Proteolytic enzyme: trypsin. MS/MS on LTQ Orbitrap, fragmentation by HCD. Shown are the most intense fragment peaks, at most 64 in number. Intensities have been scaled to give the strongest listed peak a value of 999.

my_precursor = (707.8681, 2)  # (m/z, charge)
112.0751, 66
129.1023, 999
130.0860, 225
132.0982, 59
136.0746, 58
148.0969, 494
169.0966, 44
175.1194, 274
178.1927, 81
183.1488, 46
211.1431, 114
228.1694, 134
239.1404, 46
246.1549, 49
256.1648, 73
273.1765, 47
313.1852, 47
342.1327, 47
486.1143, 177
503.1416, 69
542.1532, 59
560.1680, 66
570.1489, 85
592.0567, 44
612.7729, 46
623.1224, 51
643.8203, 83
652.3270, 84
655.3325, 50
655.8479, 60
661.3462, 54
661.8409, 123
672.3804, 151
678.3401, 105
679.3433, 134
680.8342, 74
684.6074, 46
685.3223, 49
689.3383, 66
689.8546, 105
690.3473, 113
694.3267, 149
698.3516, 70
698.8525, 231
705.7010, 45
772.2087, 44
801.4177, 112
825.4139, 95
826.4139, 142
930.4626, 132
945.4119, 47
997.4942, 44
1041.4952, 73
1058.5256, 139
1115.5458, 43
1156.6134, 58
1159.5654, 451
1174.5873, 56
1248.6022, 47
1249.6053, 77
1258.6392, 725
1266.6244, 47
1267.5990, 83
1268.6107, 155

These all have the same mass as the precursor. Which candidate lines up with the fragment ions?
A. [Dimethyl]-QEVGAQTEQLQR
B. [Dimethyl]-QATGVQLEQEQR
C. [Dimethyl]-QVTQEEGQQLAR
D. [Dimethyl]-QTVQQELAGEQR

C
The number of matched b and y ions is 2 for A, 3 for B, 9 for C and 4 for D.

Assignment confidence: 0.90
Annotated peaks: 129.1023 a1, 175.1194 y1, 228.1694 a2, 239.1404 b2-17, 246.1549 y2, 256.1648 b2, 313.1852 internal QLA, 672.3804 y6, 698.8525 precursor-18^2+, 801.4177 y7, 930.4626 y8, 1041.4952 y9-17, 1058.5256 y9, 1159.5654 y10, 1258.6392 y11